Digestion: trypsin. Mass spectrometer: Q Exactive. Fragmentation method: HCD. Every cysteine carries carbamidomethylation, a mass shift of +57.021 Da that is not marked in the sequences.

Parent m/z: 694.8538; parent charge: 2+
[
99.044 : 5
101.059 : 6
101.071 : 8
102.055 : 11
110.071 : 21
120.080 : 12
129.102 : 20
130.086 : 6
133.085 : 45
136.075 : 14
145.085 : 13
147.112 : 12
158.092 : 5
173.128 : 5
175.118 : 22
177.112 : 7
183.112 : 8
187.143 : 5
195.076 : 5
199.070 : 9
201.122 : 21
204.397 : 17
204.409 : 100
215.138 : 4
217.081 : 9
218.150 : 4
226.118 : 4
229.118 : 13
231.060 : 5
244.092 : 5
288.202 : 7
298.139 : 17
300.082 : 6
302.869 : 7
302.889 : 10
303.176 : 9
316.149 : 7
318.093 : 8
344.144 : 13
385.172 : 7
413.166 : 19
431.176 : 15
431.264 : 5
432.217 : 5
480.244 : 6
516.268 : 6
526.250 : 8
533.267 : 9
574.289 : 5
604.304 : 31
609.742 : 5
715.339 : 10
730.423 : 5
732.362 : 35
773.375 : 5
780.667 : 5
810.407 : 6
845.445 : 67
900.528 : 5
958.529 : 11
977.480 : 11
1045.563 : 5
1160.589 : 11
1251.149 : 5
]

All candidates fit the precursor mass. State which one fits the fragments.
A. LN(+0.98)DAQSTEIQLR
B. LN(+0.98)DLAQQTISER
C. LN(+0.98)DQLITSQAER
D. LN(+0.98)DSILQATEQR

LN(+0.98)DSILQATEQR (D). For the b and y ions, the match counts are 6 for A, 5 for B, 5 for C and 13 for D.

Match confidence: firm, 98%
Interpreted peaks: 845.445: y7, 732.362: y6, 604.304: y5, 175.118: y1, 201.122: a2, 413.166: b4-18, 431.176: b4, 344.144: b3, 229.118: b2, 958.529: y8, 1160.589: y10, 102.055: Imm-E, 715.339: y6-17, 533.267: y4, 303.176: y2, 101.071: Imm-Q, 318.093: int N(+0.98)DS, 526.250: b5-18, 316.149: a3, 300.082: int N(+0.98)DS-18, 432.217: y3, 1045.563: y9, 158.092: y1-17